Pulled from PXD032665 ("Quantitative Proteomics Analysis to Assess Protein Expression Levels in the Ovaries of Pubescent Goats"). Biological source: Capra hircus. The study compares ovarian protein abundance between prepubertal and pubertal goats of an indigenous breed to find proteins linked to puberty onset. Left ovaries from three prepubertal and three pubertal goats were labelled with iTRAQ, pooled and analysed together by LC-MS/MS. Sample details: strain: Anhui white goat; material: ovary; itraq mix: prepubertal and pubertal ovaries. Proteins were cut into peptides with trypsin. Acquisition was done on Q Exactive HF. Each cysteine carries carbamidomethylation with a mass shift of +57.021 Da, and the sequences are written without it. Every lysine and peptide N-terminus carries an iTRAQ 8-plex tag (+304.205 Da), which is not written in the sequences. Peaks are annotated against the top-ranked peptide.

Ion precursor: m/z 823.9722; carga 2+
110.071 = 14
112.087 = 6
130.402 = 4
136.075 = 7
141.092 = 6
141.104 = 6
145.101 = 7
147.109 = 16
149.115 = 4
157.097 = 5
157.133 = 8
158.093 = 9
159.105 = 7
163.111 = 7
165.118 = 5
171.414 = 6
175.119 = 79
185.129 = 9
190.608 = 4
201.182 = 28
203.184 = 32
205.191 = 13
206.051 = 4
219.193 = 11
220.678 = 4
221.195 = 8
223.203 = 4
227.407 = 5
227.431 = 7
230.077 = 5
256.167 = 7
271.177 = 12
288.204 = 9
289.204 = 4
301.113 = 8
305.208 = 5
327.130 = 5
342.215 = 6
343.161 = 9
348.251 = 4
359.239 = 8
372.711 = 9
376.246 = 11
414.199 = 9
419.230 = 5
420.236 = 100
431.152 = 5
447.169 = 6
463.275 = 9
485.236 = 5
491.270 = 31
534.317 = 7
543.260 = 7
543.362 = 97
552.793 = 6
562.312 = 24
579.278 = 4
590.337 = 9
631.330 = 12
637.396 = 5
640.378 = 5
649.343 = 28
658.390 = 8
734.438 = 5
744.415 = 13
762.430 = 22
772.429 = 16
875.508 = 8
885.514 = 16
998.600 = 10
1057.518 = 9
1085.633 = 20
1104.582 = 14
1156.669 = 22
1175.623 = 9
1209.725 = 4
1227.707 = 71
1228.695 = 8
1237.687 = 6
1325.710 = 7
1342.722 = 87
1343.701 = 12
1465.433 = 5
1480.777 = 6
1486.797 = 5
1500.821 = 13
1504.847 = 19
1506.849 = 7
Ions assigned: 112.087 -> immonium R-NH3, 157.133 -> int AL-CO, 158.093 -> y1-NH3, 175.119 -> y1, 185.129 -> int AL, 230.077 -> int ND, 256.167 -> int ALA, 271.177 -> y2-NH3, 288.204 -> y2, 301.113 -> int NDA, 342.215 -> y3-NH3, 343.161 -> int LND, 359.239 -> y3, 414.199 -> int LNDA, 420.236 -> b1, 463.275 -> a2, 491.270 -> b2, 534.317 -> a3, 543.362 -> y5, 562.312 -> b3, 631.330 -> b4-H2O, 640.378 -> y6-H2O, 649.343 -> b4, 658.390 -> y6, 734.438 -> a5, 744.415 -> b5-H2O, 762.430 -> b5, 772.429 -> y7, 875.508 -> b6, 885.514 -> y8, 998.600 -> y9, 1085.633 -> y10, 1104.582 -> b8, 1156.669 -> y11, 1175.623 -> b9, 1227.707 -> y12, 1342.722 -> b11-NH3
Putative peptide: DAASLLNDALAIR, probability 99%
Mods: only the fixed ones
Chemical formula: C64[13C]7H123N20[15N]O23
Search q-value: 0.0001